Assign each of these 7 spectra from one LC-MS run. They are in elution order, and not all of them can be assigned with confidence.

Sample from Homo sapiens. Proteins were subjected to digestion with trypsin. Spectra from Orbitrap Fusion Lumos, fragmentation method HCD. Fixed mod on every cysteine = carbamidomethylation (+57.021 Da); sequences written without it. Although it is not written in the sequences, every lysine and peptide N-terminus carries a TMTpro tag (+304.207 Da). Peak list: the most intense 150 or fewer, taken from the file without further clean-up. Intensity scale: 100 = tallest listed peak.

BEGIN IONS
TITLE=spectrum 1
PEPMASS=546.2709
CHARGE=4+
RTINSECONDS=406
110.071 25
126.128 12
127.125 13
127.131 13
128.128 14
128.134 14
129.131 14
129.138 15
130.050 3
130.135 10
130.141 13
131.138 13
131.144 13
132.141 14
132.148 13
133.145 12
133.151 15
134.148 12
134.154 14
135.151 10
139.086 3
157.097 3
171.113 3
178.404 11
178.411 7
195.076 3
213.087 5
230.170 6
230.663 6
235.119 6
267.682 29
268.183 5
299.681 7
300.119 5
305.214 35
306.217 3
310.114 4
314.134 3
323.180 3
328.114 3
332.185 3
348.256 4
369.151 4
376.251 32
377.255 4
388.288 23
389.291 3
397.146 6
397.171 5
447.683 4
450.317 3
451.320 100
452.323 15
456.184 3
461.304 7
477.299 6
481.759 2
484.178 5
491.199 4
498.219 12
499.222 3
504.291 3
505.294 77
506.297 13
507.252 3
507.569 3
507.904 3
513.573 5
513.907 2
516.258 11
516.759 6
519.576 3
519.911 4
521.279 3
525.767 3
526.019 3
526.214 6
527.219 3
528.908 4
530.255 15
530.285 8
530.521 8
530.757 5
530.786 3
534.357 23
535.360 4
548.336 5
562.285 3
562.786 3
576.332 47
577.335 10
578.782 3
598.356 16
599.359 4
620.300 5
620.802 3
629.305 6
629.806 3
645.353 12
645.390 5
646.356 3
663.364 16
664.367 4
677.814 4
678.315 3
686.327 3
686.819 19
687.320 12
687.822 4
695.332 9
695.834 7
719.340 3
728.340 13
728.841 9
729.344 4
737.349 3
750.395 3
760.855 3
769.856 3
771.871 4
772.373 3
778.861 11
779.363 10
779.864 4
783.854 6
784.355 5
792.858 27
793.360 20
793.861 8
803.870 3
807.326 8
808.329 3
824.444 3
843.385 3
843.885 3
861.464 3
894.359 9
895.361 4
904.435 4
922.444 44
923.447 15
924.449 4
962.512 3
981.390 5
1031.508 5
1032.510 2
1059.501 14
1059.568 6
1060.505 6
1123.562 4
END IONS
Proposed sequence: AEASSGDHPTDT(-18.01)EM(+15.99)K
Probability correct: 0.40
Other candidates: AEASSGDHPT(-18.01)DTEM(+15.99)K (0.30); AEASSGDHPTD(-18.01)TEM(+15.99)K (0.15); AEASSGDHPTDTE(-18.01)M(+15.99)K (0.05)
Organism: Homo sapiens
Fragment matches (best match): 110.07 [Imm-H], 126.13 [tag reporter], 127.13 [tag reporter], 127.13 [tag reporter], 128.13 [tag reporter], 128.13 [tag reporter], 129.13 [tag reporter], 129.14 [tag reporter], 130.14 [tag reporter], 130.14 [tag reporter], 131.14 [tag reporter], 131.14 [tag reporter], 132.14 [tag reporter], 132.15 [tag reporter], 133.15 [tag reporter], 133.15 [tag reporter], 134.15 [tag reporter], 134.15 [tag reporter], 135.15 [tag reporter], 195.08 [int(T(-18.01)E-H2O)], 213.09 [int(T(-18.01)E)], 235.12 [int(HP)], 267.68 [y2-CH4SO^2], 268.18 [y2-CH4SO^2 M+1], 299.68 [y2^2], 300.12 [int(TDT(-18.01))], 305.21 [whole tag], 306.22 [whole tag M+1], 310.11 [int(GDH)], 314.13 [int(PTD)], 328.11 [int(DT(-18.01)E)], 348.26 [a1], 376.25 [b1], 377.26 [b1 M+1], 397.15 [int(SGDH)], 397.17 [int(PTDT(-18.01))], 451.32 [y1], 452.32 [y1 M+1], 477.30 [a2], 505.29 [b2], 506.30 [b2 M+1], 526.21 [int(PTDT(-18.01)E)], 527.22 [int(PTDT(-18.01)E) M+1], 530.26 [b8^2], 530.29 [y7-CH4SO^2], 530.76 [b8^2 M+1], 530.79 [y7-CH4SO^2 M+1], 534.36 [y2-CH4SO], 535.36 [y2-CH4SO M+1], 548.34 [a3], 562.29 [y7^2], 562.79 [y7^2 M+1], 576.33 [b3], 577.34 [b3 M+1], 578.78 [b9^2], 598.36 [y2], 599.36 [y2 M+1], 620.30 [b10-H2O^2], 620.80 [b10-H2O^2 M+1], 629.31 [b10^2], 629.81 [b10^2 M+1], 645.35 [b4-H2O], 646.36 [b4-H2O M+1], 663.36 [b4], 664.37 [b4 M+1], 677.81 [b11-H2O^2], 678.32 [b11-H2O^2 M+1], 686.82 [b11^2], 687.32 [b11^2 M+1], 687.82 [b11^2 M+2], 728.34 [b12^2], 728.84 [b12^2 M+1], 729.34 [b12^2 M+2], 750.40 [b5], 771.87 [y12-CH4SO^2], 772.37 [y12-CH4SO^2 M+1], 783.85 [b13-H2O^2], 784.36 [b13-H2O^2 M+1], 792.86 [b13^2], 793.36 [b13^2 M+1], 793.86 [b13^2 M+2], 803.87 [y12^2], 861.46 [y5-CH4SO], 904.44 [b7-H2O], 922.44 [b7], 923.45 [b7 M+1], 924.45 [b7 M+2], 962.51 [y6-CH4SO], 1031.51 [a8], 1032.51 [a8 M+1], 1059.50 [b8], 1059.57 [y7-CH4SO], 1060.51 [b8 M+1], 1123.56 [y7]

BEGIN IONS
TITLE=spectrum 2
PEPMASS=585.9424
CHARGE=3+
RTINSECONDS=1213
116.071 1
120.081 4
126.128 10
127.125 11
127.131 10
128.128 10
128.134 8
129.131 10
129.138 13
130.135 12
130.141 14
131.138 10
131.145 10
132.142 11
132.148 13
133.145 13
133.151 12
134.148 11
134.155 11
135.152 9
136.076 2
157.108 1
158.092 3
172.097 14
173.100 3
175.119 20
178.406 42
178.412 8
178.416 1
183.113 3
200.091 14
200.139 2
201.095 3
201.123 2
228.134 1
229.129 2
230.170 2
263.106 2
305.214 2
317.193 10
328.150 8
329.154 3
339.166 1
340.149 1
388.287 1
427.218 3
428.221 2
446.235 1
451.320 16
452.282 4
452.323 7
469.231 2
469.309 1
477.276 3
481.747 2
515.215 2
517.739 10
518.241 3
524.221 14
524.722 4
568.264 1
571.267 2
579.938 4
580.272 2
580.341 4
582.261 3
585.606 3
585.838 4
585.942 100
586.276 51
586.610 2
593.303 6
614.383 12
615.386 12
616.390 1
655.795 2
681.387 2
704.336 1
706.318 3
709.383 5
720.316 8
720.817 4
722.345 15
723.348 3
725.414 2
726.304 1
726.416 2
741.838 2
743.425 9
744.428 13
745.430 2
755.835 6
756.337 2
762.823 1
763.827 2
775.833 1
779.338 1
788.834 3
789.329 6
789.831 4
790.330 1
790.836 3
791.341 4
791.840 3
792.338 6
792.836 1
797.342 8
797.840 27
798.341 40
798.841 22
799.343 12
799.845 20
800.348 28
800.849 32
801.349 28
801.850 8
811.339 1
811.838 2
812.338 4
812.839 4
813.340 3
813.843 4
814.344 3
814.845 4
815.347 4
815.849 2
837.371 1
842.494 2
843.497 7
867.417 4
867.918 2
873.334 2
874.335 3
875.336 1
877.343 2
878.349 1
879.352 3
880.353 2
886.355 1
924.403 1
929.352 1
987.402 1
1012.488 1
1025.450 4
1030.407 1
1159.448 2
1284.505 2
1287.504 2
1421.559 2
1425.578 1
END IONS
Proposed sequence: no peptide assigned

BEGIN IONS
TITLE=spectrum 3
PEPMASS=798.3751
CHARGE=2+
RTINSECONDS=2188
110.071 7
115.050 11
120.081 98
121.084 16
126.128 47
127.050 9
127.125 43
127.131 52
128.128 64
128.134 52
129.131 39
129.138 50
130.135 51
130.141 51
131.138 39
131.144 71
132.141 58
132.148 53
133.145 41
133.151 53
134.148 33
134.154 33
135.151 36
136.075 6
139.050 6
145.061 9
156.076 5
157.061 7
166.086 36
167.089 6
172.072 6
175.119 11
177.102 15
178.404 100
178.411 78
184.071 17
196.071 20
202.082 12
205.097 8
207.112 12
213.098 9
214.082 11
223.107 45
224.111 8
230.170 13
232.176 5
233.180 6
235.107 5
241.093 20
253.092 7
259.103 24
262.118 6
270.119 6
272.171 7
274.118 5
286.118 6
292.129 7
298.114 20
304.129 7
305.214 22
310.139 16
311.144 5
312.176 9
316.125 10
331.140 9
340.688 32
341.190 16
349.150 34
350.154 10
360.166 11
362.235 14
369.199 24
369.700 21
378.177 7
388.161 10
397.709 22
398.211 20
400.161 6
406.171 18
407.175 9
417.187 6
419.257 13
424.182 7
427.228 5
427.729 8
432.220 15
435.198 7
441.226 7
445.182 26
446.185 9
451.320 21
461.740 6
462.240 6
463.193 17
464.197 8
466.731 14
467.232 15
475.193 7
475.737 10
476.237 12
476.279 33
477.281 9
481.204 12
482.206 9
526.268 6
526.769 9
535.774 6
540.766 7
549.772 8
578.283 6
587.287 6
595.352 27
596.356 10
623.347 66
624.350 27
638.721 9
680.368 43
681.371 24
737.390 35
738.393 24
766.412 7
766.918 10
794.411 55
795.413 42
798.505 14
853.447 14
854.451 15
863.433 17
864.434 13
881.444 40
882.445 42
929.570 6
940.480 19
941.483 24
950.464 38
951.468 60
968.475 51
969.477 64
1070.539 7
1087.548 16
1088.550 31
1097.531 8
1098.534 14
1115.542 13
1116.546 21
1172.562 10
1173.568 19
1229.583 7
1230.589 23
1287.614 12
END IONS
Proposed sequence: GGGFGGGSSFGGGSGF
Probability correct: 0.99
Monoisotopic mass: 1594.7337 Da
Organism: Homo sapiens
Residues the ladder does not order: none
Fragment matches: 120.08 [Imm-F], 121.08 [Imm-F M+1], 126.13 [tag reporter], 127.13 [tag reporter], 127.13 [tag reporter], 128.13 [tag reporter], 128.13 [tag reporter], 129.13 [tag reporter], 129.14 [tag reporter], 130.14 [tag reporter], 130.14 [tag reporter], 131.14 [tag reporter], 131.14 [tag reporter], 132.14 [tag reporter], 132.15 [tag reporter], 133.15 [tag reporter], 133.15 [tag reporter], 134.15 [tag reporter], 134.15 [tag reporter], 135.15 [tag reporter], 166.09 [y1], 167.09 [y1 M+1], 172.07 [int(GGG)], 184.07 [int(GGS-H2O)], 202.08 [int(GGS)], 205.10 [y2-H2O], 223.11 [y2], 224.11 [y2 M+1], 259.10 [int(GGGS)], 262.12 [int(GGF)], 292.13 [y3-H2O], 305.21 [whole tag], 310.14 [y3], 311.14 [y3 M+1], 349.15 [y4-H2O], 350.15 [y4-H2O M+1], 362.24 [b1], 406.17 [y5-H2O], 407.18 [y5-H2O M+1], 419.26 [b2], 424.18 [y5], 463.19 [y6-H2O], 464.20 [y6-H2O M+1], 476.28 [b3], 477.28 [b3 M+1], 481.20 [y6], 595.35 [a4], 596.36 [a4 M+1], 623.35 [b4], 624.35 [b4 M+1], 680.37 [b5], 681.37 [b5 M+1], 737.39 [b6], 738.39 [b6 M+1], 766.41 [a7], 794.41 [b7], 795.41 [b7 M+1], 853.45 [a8], 854.45 [a8 M+1], 863.43 [b8-H2O], 864.43 [b8-H2O M+1], 881.44 [b8], 882.45 [b8 M+1], 940.48 [a9], 950.46 [b9-H2O], 968.48 [b9], 1087.55 [a10], 1097.53 [b10-H2O], 1115.54 [b10], 1172.56 [b11], 1229.58 [b12]

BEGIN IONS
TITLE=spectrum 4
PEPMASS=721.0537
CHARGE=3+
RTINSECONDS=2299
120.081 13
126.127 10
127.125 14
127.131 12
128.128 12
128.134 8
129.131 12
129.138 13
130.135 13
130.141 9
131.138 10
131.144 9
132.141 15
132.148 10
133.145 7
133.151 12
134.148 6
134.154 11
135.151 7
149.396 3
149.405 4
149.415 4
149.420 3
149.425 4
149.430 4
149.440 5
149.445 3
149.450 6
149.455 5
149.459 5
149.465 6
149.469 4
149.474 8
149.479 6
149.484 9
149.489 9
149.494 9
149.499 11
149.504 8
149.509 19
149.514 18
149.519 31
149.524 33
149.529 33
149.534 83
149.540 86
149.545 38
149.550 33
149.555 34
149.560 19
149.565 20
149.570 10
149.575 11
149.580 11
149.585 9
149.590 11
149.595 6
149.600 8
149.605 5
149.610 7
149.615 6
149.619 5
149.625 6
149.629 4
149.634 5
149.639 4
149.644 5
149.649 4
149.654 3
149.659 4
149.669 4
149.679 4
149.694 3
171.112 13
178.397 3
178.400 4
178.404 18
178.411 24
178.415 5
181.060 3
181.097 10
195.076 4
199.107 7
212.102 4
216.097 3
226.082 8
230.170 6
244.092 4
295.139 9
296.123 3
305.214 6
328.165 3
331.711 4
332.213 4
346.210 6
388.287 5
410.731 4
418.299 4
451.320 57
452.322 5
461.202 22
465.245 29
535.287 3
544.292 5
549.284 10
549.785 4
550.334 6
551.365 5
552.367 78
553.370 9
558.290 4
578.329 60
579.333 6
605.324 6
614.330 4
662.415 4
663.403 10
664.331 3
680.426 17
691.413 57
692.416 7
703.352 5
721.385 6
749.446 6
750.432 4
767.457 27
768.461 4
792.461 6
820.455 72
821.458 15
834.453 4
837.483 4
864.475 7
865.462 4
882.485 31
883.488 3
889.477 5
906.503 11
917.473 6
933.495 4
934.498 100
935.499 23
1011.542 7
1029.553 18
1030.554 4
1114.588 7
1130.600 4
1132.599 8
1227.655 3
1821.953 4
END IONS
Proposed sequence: CLIENPTFDSQTK
Probability correct: 0.99
Monoisotopic mass: 2160.1382 Da
Organism: Homo sapiens
Residues the ladder does not order: none
Fragment matches: 120.08 [Imm-F], 126.13 [tag reporter], 127.13 [tag reporter], 127.13 [tag reporter], 128.13 [tag reporter], 128.13 [tag reporter], 129.13 [tag reporter], 129.14 [tag reporter], 130.14 [tag reporter], 130.14 [tag reporter], 131.14 [tag reporter], 131.14 [tag reporter], 132.14 [tag reporter], 132.15 [tag reporter], 133.15 [tag reporter], 133.15 [tag reporter], 134.15 [tag reporter], 134.15 [tag reporter], 135.15 [tag reporter], 171.11 [int(PT-CO)], 181.10 [int(PT-H2O)], 199.11 [int(PT)], 212.10 [int(NP)], 216.10 [int(SQ)], 226.08 [int(EN-H2O)], 244.09 [int(EN)], 305.21 [whole tag], 331.71 [y3-H2O^2], 451.32 [y1], 452.32 [y1 M+1], 461.20 [int(PTFD)], 465.25 [b1], 550.33 [a2], 552.37 [y2], 553.37 [y2 M+1], 578.33 [b2], 579.33 [b2 M+1], 605.32 [y8-H2O^2], 614.33 [y8^2], 662.42 [y3-H2O], 663.40 [y3-NH3], 680.43 [y3], 691.41 [b3], 692.42 [b3 M+1], 749.45 [y4-H2O], 750.43 [y4-NH3], 767.46 [y4], 768.46 [y4 M+1], 792.46 [a4], 820.46 [b4], 821.46 [b4 M+1], 864.48 [y5-H2O], 865.46 [y5-NH3], 882.49 [y5], 883.49 [y5 M+1], 906.50 [a5], 917.47 [b5-NH3], 934.50 [b5], 935.50 [b5 M+1], 1011.54 [y6-H2O], 1029.55 [y6], 1030.55 [y6 M+1], 1114.59 [b7-H2O], 1130.60 [y7], 1132.60 [b7], 1227.66 [y8]

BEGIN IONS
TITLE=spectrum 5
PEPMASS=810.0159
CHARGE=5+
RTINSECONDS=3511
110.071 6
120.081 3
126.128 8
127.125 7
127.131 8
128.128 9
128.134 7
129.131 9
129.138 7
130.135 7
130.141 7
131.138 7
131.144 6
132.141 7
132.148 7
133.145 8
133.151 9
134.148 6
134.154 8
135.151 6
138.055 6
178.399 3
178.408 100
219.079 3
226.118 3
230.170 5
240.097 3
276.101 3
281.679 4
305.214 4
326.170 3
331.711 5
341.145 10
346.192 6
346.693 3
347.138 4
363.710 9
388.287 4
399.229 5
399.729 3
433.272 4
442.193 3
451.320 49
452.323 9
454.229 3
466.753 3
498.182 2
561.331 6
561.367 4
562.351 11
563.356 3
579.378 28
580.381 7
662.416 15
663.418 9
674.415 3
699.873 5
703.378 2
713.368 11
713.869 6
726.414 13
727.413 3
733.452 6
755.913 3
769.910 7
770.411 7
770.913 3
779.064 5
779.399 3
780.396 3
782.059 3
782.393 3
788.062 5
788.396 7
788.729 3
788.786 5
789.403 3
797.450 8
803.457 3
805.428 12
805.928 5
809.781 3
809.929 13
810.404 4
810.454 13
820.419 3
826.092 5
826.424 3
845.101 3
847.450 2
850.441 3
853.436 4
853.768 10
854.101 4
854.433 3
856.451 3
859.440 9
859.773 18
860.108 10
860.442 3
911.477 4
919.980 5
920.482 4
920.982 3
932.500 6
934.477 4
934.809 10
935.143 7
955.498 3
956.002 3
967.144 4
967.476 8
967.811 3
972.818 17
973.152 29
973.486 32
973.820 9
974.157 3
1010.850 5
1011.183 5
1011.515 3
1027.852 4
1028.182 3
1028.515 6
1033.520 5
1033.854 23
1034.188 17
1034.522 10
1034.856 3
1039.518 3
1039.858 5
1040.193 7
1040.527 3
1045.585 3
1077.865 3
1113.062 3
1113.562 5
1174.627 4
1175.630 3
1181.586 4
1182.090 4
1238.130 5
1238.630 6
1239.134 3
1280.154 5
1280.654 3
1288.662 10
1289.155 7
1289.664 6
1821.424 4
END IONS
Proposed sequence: QQIEELENHLATQANNSHITPQDLSMAM(+15.99)QK with an M+2 precursor
Probability correct: 0.99
Monoisotopic mass: 4043.0338 Da
Organism: Homo sapiens
Residues the ladder does not order: T12-Q13, N15-S17, P21-Q22, L24-S25
Fragment matches: 110.07 [Imm-H], 126.13 [tag reporter], 127.13 [tag reporter], 127.13 [tag reporter], 128.13 [tag reporter], 128.13 [tag reporter], 129.13 [tag reporter], 129.14 [tag reporter], 130.14 [tag reporter], 130.14 [tag reporter], 131.14 [tag reporter], 131.14 [tag reporter], 132.14 [tag reporter], 132.15 [tag reporter], 133.15 [tag reporter], 133.15 [tag reporter], 134.15 [tag reporter], 134.15 [tag reporter], 135.15 [tag reporter], 219.08 [int(SM)], 226.12 [int(PQ)], 276.10 [int(M(+15.99)Q)], 281.68 [y2-NH3^2], 305.21 [whole tag], 331.71 [y3-CH4SO^2], 341.15 [int(PQD)], 347.14 [int(AM(+15.99)Q)], 363.71 [y3^2], 399.23 [y4^2], 399.73 [y4^2 M+1], 433.27 [b1], 442.19 [int(TPQD)], 451.32 [y1], 452.32 [y1 M+1], 454.23 [int(PQDL)], 561.33 [b2], 561.37 [y2-H2O], 562.35 [y2-NH3], 563.36 [y2-NH3 M+1], 579.38 [y2], 580.38 [y2 M+1], 662.42 [y3-CH4SO], 663.42 [y3-CH4SO M+1], 674.42 [b3], 713.37 [b9^2], 713.87 [b9^2 M+1], 726.41 [y3], 727.41 [y3 M+1], 733.45 [y4-CH4SO], 769.91 [b10^2], 770.41 [b10^2 M+1], 770.91 [b10^2 M+2], 788.06 [b18^3], 788.40 [b18^3 M+1], 788.73 [b18^3 M+2], 797.45 [y4], 803.46 [b4], 805.43 [b11^2], 805.93 [b11^2 M+1], 859.44 [b20^3], 859.77 [b20^3 M+1], 860.11 [b20^3 M+2], 860.44 [b20^3 M+3], 919.98 [b13^2], 920.48 [b13^2 M+1], 920.98 [b13^2 M+2], 932.50 [b5], 934.48 [b22^3], 934.81 [b22^3 M+1], 935.14 [b22^3 M+2], 955.50 [b14^2], 956.00 [b14^2 M+1], 972.82 [b23^3], 973.15 [b23^3 M+1], 973.49 [b23^3 M+2], 973.82 [b23^3 M+3], 1039.52 [b25^3], 1039.86 [b25^3 M+1], 1040.19 [b25^3 M+2], 1040.53 [b25^3 M+3], 1045.59 [b6], 1113.06 [b17^2], 1113.56 [b17^2 M+1], 1174.63 [b7], 1175.63 [b7 M+1], 1181.59 [b18^2], 1182.09 [b18^2 M+1], 1238.13 [b19^2], 1238.63 [b19^2 M+1], 1239.13 [b19^2 M+2], 1288.66 [b8], 1289.66 [b8 M+1]

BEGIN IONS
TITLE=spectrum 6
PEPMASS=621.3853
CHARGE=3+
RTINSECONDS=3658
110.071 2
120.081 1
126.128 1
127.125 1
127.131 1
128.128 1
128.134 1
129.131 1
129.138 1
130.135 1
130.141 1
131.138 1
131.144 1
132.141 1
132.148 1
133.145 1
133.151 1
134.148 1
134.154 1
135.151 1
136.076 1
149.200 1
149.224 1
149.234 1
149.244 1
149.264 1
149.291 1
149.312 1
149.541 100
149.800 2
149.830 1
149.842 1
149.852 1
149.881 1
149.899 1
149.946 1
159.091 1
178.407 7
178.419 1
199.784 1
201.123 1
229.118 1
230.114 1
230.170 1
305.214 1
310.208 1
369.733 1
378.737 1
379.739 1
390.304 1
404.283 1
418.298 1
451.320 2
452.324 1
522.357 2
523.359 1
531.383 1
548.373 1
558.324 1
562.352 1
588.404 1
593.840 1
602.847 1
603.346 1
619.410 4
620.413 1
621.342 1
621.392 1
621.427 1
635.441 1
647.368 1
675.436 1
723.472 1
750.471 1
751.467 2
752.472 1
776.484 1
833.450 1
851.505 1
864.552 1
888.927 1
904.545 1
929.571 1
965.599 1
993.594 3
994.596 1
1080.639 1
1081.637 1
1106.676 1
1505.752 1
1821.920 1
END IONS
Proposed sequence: IIGYLEIHPAK
Probability correct: 0.90
Monoisotopic mass: 1861.1323 Da
Organism: Homo sapiens
Residues the ladder does not order: none
Fragment matches: 110.07 [Imm-H], 126.13 [tag reporter], 127.13 [tag reporter], 127.13 [tag reporter], 128.13 [tag reporter], 128.13 [tag reporter], 129.13 [tag reporter], 129.14 [tag reporter], 130.14 [tag reporter], 130.14 [tag reporter], 131.14 [tag reporter], 131.14 [tag reporter], 132.14 [tag reporter], 132.15 [tag reporter], 133.15 [tag reporter], 133.15 [tag reporter], 134.15 [tag reporter], 134.15 [tag reporter], 135.15 [tag reporter], 136.08 [Imm-Y], 305.21 [whole tag], 310.21 [y3^2], 378.74 [y4^2], 390.30 [a1], 418.30 [b1], 451.32 [y1], 452.32 [y1 M+1], 522.36 [y2], 523.36 [y2 M+1], 531.38 [b2], 588.40 [b3], 619.41 [y3], 620.41 [y3 M+1], 723.47 [a4], 751.47 [b4], 752.47 [b4 M+1], 864.55 [b5], 965.60 [a6], 993.59 [b6], 994.60 [b6 M+1], 1106.68 [b7]

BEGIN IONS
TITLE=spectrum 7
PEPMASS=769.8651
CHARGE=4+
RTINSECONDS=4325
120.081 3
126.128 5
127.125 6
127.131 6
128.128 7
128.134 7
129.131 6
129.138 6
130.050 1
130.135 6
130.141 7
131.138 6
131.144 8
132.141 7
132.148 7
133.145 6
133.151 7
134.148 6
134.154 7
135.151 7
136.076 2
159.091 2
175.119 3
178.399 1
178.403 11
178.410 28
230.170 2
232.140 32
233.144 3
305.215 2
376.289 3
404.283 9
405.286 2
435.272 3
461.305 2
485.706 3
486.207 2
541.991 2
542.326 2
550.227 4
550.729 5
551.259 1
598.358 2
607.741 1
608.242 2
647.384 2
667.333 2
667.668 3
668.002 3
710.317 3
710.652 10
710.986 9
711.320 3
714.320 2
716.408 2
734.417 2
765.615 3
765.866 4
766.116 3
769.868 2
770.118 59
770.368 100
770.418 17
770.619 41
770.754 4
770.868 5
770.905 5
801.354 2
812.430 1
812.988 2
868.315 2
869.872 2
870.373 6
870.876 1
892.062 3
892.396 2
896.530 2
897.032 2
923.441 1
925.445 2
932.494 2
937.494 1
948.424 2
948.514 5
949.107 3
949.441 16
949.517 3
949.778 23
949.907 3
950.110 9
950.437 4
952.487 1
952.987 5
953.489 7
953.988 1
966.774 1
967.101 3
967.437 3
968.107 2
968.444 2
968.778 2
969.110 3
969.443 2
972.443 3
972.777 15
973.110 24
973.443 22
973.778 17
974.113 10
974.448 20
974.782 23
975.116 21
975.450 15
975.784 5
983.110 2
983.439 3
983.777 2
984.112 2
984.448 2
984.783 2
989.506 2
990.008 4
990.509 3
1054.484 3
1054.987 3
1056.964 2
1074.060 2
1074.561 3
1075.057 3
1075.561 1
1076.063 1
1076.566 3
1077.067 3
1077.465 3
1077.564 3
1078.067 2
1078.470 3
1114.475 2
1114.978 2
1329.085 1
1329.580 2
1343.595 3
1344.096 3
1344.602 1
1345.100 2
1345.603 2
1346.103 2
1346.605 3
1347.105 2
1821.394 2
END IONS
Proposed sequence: VGWSVDFSRPQLGEDEFSYGFDGR with a sodium ion in place of a proton (+21.982 Da); the site is not settled
Probability correct: 0.90
Organism: Homo sapiens
Fragment matches: 120.08 [Imm-F], 126.13 [tag reporter], 127.13 [tag reporter], 127.13 [tag reporter], 128.13 [tag reporter], 128.13 [tag reporter], 129.13 [tag reporter], 129.14 [tag reporter], 130.14 [tag reporter], 130.14 [tag reporter], 131.14 [tag reporter], 131.14 [tag reporter], 132.14 [tag reporter], 132.15 [tag reporter], 133.15 [tag reporter], 133.15 [tag reporter], 134.15 [tag reporter], 134.15 [tag reporter], 135.15 [tag reporter], 136.08 [Imm-Y], 159.09 [Imm-W], 175.12 [y1], 232.14 [y2], 233.14 [y2 M+1], 305.22 [whole tag], 376.29 [a1], 404.28 [b1], 405.29 [b1 M+1], 461.31 [b2], 550.23 [y9^2], 550.73 [y9^2 M+1], 551.26 [y5], 607.74 [y10^2], 608.24 [y10^2 M+1], 647.38 [b3], 710.32 [y18^3], 714.32 [y6], 716.41 [b4-H2O], 734.42 [b4], 765.62 [precursor-NH3^4], 765.87 [precursor-NH3^4 M+1], 766.12 [precursor-NH3^4 M+2], 769.87 [precursor^4], 801.35 [y7], 869.87 [y15^2], 948.42 [y8], 948.51 [b6], 949.52 [b6 M+1], 989.51 [b15^2], 990.01 [b15^2 M+1], 990.51 [b15^2 M+2]